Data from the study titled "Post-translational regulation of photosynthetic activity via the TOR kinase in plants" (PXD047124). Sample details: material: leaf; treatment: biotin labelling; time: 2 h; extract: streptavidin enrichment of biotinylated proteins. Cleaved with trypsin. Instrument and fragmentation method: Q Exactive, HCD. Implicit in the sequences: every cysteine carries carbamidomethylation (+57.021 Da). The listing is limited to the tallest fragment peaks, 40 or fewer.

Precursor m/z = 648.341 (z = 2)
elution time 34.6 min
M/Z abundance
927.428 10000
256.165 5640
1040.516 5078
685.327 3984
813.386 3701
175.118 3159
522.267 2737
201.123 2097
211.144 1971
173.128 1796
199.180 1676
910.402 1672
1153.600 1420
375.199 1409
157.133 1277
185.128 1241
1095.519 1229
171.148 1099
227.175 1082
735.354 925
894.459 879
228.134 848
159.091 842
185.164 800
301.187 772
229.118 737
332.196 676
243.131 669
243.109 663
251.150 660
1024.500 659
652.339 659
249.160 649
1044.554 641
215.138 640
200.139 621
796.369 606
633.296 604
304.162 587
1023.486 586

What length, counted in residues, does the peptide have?
It has 11 residues.

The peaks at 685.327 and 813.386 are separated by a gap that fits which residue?
With a residue mass of 128.059, glutamine (Q) matches the gap of 128.059.

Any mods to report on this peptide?
None to report.

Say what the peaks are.
157.133: internal AL-CO, 175.118: y1, 185.128: internal AL, 199.180: internal LL-CO, 200.139: internal LN-CO, 227.175: internal LL, 228.134: internal LN, 243.109: internal NQ, 256.165: b3, 304.162: y2, 375.199: y3, 522.267: y4, 685.327: y5, 796.369: y6-NH3, 813.386: y6, 910.402: y7-NH3, 927.428: y7, 1023.486: y8-NH3, 1040.516: y8, 1153.600: y9

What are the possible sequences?
AALLNQYFAER (confidence 0.99)

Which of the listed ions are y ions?
y1, y2, y3, y4, y5, y6, y7, y8 and y9.

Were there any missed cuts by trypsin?
No site was missed.

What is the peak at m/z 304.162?
At m/z 304.162 the ion is y2, which denotes the last 2 residues (ER), charge 1+.